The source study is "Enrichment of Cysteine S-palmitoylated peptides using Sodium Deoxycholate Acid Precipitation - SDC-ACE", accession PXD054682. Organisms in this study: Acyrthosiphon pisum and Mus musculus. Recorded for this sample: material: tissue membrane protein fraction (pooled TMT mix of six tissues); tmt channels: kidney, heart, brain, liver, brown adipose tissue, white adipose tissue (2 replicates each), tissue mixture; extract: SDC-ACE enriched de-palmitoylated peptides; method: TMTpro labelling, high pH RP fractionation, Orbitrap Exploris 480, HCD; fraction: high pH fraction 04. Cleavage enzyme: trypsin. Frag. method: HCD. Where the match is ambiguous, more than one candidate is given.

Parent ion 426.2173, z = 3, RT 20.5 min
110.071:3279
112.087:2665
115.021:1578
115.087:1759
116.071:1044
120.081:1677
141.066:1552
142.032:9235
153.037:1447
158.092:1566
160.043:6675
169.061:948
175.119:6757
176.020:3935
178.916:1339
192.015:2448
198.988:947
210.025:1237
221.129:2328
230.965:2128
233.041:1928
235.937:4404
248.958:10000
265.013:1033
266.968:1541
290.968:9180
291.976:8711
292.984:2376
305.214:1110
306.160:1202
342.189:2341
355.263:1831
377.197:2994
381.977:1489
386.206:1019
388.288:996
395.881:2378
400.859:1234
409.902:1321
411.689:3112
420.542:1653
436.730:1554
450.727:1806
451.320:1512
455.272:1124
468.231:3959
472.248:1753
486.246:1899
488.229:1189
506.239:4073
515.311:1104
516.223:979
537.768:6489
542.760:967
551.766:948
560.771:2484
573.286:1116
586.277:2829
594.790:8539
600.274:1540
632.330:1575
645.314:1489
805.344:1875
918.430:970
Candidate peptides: {"ANRLC[Carbamidomethyl]REAMR": 0.99}
Mass error: +1.0 ppm; Share of listed intensity explained: 35%; Backbone bonds with an ion: 6 of 9; Protein's organism: Mus musculus; Residues whose order the peaks leave open: A1-R3, C5-R6
Interpreted peaks: 594.790 y_9-NH3^2 | 175.119 y_1 | 537.768 y_8-NH3^2 | 506.239 y_4 | 468.231 y_7^2 | 411.689 y_6^2 | 377.197 y_3 | 112.087 imm R-NH3 | 342.189 b_3 | 486.246 b_8^2 | 805.344 y_6-NH3 | 450.727 b_7^2 | 420.542 p-NH3^3 | 158.092 a_2 | 645.314 y_5-NH3 | 306.160 y_2 | 488.229 y_4-H2O | 455.272 b_4 | 386.206 b_6^2 | 918.430 y_7-NH3 | 542.760 b_9-H2O^2 | 169.061 b_2-NH3 | 551.766 b_9^2